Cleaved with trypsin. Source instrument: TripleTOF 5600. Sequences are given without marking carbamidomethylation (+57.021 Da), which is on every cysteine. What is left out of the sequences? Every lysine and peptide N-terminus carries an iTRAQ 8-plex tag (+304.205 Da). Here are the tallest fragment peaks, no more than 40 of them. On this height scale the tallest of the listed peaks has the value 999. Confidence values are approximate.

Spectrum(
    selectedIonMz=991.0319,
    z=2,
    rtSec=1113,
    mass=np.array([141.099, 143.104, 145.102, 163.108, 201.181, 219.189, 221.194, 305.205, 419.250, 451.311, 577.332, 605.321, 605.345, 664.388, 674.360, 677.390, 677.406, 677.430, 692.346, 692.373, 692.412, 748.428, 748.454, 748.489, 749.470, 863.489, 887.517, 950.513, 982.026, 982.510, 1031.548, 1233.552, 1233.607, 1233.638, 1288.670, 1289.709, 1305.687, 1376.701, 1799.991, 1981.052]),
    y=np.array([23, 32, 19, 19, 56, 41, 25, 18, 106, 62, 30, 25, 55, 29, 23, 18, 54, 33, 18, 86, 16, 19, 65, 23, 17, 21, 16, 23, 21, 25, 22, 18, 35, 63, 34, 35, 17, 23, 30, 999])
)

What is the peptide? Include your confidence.
NWSPLESDAPEK (prob. 99%)

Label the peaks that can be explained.
y1 451.311, y3 677.406, y4 748.454, y5 863.489, y6 950.513, y9 1289.709, y10 1376.701, b1 419.250, b2 605.345, b3 692.373, b6 1031.548, b8 1233.607, b3-H2O 674.360, a2 577.332, parent-H2O^2+ 982.026, parent-NH3^2+ 982.510, parent 1981.052

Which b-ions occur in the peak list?
b1, b2, b3, b6 and b8.

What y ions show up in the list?
y1, y3, y4, y5, y6, y9 and y10.